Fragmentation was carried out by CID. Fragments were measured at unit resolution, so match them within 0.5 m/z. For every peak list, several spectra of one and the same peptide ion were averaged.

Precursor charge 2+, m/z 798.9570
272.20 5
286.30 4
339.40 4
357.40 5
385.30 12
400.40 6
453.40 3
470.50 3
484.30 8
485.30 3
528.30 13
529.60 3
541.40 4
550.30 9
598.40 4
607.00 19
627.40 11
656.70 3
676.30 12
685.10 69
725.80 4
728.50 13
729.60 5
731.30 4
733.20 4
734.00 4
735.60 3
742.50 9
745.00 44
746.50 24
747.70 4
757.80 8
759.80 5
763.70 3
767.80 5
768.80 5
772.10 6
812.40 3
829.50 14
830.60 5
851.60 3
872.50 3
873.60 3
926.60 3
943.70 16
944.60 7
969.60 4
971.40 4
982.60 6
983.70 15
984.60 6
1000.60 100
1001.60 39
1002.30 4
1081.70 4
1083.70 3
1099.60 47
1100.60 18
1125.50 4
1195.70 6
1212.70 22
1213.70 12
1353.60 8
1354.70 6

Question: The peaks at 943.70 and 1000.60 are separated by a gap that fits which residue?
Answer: Subtraction gives 56.90, which matches the residue mass of glycine (G) (57.02).

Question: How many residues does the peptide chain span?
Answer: It contains 15 residues.

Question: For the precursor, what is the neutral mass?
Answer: 1595.899 Da; that is (m/z − 1.00728) times 2.

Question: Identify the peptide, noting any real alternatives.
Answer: IDGVIVGNTTVQRPK, probability 99%

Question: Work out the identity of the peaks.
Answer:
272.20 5 ?
286.30 4 ?
339.40 4 ?
357.40 5 ?
385.30 12 b4
400.40 6 y3
453.40 3 ?
470.50 3 ?
484.30 8 ?
485.30 3 ?
528.30 13 y4
529.60 3 ?
541.40 4 ?
550.30 9 y10++
598.40 4 ?
607.00 19 y11++
627.40 11 y5
656.70 3 ?
676.30 12 ?
685.10 69 y13++
725.80 4 ?
728.50 13 y6
729.60 5 y6 13C
731.30 4 ?
733.20 4 ?
734.00 4 ?
735.60 3 ?
742.50 9 y14++
745.00 44 ?
746.50 24 ?
747.70 4 ?
757.80 8 ?
759.80 5 ?
763.70 3 ?
767.80 5 ?
768.80 5 ?
772.10 6 ?
812.40 3 y7-NH3
829.50 14 y7
830.60 5 y7 13C
851.60 3 b9-H2O
872.50 3 ?
873.60 3 ?
926.60 3 y8-NH3
943.70 16 y8
944.60 7 y8 13C
969.60 4 ?
971.40 4 ?
982.60 6 y9-H2O
983.70 15 ?
984.60 6 ?
1000.60 100 y9
1001.60 39 y9 13C
1002.30 4 ?
1081.70 4 y10-H2O
1083.70 3 ?
1099.60 47 y10
1100.60 18 y10 13C
1125.50 4 ?
1195.70 6 y11-NH3
1212.70 22 y11
1213.70 12 y11 13C
1353.60 8 ?
1354.70 6 ?

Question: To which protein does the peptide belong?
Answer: Dihydroorotate dehydrogenase (quinone), mitochondrial (ura3, P32747), residues 328 to 342.

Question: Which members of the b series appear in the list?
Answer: b4.

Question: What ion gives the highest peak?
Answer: The ion observed at m/z 1000.60 is y9. It represents the last 9 residues (GNTTVQRPK), charge 1+.

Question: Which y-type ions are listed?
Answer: y3, y4, y5, y6, y7, y8, y9, y10, y11, y13 and y14.